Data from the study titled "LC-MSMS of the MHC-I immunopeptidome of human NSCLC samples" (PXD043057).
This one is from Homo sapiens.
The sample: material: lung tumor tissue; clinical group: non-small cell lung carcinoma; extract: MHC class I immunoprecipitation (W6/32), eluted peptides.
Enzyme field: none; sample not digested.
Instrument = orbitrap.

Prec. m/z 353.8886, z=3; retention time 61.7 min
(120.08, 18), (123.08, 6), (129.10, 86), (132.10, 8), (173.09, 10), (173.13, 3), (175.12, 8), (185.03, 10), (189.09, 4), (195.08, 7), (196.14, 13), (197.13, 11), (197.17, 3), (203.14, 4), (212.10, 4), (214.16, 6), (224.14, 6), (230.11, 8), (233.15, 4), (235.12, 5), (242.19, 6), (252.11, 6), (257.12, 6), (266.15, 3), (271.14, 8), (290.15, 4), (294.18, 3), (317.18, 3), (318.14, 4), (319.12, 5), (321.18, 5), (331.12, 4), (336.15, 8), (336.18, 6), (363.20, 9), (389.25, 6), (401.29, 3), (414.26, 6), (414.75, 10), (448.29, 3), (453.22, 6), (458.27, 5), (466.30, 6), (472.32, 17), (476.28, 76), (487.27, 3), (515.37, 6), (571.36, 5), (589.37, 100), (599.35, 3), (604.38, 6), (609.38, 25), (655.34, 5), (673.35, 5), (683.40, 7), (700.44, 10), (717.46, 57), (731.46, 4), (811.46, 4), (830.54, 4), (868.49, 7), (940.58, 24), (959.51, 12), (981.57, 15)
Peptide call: TQLKLSRTI (99%)
PTMs: none; Monoisotopic mass: 1058.6448 Da; Intensity explained: 40%; Cleavages seen: 7 of 8; Protein match: Intermembrane lipid transfer protein VPS13C (VPS13C, Q709C8); Order not shown by the fragments: T1-Q2
Peak identities: 589.37: y(5); 476.28: y(4); 717.46: y(6); 700.44: y(6)-NH3; 132.10: y(1); 230.11: b(2); 242.19: int(LK); 414.26: b(7)++; 389.25: y(3); 458.27: y(4)-H2O; 571.36: y(5)-H2O; 212.10: b(2)-H2O; 830.54: y(7); 233.15: y(2)